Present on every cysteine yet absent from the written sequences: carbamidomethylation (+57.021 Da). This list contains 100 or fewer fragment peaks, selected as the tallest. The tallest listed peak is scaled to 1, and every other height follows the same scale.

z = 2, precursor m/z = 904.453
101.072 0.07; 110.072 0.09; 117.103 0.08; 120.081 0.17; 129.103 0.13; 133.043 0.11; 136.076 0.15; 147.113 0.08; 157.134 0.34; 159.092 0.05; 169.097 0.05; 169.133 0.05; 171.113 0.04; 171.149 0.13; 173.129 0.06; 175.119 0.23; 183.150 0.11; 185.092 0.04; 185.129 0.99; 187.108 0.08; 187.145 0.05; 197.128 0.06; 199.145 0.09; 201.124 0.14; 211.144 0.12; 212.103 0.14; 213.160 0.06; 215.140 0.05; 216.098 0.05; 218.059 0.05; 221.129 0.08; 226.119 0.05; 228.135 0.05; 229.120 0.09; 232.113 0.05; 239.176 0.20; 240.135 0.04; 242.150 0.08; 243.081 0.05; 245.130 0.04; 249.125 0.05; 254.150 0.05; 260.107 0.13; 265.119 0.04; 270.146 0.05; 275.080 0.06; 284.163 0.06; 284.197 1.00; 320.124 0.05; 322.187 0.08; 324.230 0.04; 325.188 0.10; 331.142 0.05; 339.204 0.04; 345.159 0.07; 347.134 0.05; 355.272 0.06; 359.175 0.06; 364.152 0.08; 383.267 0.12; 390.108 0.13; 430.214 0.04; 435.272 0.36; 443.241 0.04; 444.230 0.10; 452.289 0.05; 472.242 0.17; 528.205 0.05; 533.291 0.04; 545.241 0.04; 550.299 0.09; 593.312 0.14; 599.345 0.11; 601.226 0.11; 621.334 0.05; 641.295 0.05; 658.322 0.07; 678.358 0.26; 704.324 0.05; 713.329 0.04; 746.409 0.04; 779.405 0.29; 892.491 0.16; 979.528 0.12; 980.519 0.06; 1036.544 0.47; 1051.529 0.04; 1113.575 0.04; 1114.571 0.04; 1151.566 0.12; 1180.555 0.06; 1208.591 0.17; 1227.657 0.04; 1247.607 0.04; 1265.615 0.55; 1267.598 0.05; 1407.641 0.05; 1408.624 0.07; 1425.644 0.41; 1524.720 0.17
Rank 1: ALVVCGGDGSLTGADLFR (prob. 0.99)
Modified residues: only the fixed ones; Theoretical neutral mass: 1806.8934 Da; Bonds covered: 16 of 17; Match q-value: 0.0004; Source protein: ATP-dependent 6-phosphofructokinase subunit alpha (PFK1, P16861); Position in protein: 302-319; Species: Saccharomyces cerevisiae; Observed mass: 1806.891 Da
Matched peaks:
284.197,b3
185.129,b2
1265.615,y13
1036.544,y10
1425.644,y14
435.272,y3
157.134,a2
779.405,y7
678.358,y6
175.119,y1
1524.720,y15
120.081,F immonium
1208.591,y12
892.491,y8
201.124,int(SL)
260.107,int(VC)
171.149,int(VV-CO)
390.108,int(CGGD)
383.267,b4
1151.566,y11
979.528,y9
133.043,C(cam) immonium
229.120,int(DL)
550.299,y4
199.145,int(VV)
322.187,y2
1408.624,y14-NH3
173.129,int(SL-CO)
213.160,int(LV)
275.080,int(CGG)
355.272,a4
197.128,int(LT-H2O)
359.175,int(VVC)
218.059,int(CG)
621.334,y5
215.140,int(LT)
232.113,int(VC-CO)
1407.641,y14-H2O
704.324,y14-H2O²⁺
187.145,int(LT-CO)
713.329,y14²⁺
1247.607,y13-H2O

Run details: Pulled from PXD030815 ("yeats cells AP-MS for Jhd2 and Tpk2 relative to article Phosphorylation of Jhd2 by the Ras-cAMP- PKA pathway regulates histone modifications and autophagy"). Biological source: Saccharomyces cerevisiae. Proteins were proteolysed with trypsin. Peptides were fragmented with HCD and the spectra were recorded on Q Exactive HF.